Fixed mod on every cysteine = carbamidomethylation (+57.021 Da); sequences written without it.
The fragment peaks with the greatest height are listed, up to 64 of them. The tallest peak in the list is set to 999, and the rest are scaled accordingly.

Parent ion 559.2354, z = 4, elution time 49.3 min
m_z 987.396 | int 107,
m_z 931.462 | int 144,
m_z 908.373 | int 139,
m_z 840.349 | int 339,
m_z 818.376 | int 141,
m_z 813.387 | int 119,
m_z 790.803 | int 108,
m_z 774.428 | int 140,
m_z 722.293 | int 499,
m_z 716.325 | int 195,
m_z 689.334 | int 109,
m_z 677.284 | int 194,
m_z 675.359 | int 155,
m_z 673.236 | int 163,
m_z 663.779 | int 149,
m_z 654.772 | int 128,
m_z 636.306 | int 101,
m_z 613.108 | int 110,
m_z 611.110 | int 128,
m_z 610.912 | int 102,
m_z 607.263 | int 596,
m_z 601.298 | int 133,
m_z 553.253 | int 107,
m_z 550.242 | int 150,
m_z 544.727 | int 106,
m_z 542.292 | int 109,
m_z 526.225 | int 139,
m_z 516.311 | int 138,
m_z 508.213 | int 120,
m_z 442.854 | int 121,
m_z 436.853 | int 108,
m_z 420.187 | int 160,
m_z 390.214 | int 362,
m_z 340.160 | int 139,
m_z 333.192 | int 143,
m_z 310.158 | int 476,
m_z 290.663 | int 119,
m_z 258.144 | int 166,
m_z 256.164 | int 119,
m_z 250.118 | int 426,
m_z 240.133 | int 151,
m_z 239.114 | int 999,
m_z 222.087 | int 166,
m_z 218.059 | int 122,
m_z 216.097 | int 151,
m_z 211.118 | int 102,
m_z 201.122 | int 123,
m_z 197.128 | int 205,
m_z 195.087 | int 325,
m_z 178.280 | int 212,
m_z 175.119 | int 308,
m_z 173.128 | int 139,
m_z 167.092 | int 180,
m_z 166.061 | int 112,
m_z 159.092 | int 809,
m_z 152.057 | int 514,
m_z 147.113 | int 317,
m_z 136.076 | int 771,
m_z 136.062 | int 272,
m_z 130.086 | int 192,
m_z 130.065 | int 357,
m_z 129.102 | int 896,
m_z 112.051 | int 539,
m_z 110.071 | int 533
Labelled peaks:
  147.113 y1 +K
  333.192 y2 +W
  390.214 y3 +G
  550.242 y4 +C
  607.263 y5 +G
  722.293 y6 +D
  908.373 y7 +W
  790.803 y12++
  239.114 b2 +TH
  340.160 b3 +T
  526.225 b5 +GE
  663.779 b11++
  442.854 b11+++
  129.102 y1-H2O
  130.086 y1-NH3
  508.213 b5-H2O
  636.306 b6-H2O
  654.772 b11-H2O++
  211.118 a2
  218.059 internal GC
  240.133 internal EK-H2O
  258.144 internal EK
  673.236 internal PYHCD
  110.071 immonium H
  136.076 immonium Y
  159.092 immonium W
Possible sequences: {"THTGEKPYHCDWDGCGWK": "confident"}
PTMs: only the fixed ones
Cleavages seen: 11 of 17
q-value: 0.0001
Protein match: Krueppel-like factor 4 (Klf4, Q60793)
Protein positions: 423-440
Species: Mus musculus
Observed mass: 2232.912 Da
Order not fixed by the main ion series: T1-H2, G4-E5, P7-D11

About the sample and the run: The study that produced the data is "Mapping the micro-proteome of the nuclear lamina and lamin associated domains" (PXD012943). Species of origin: Mus musculus. Cleaved with trypsin. Fragmentation: HCD; instrument: LTQ Orbitrap.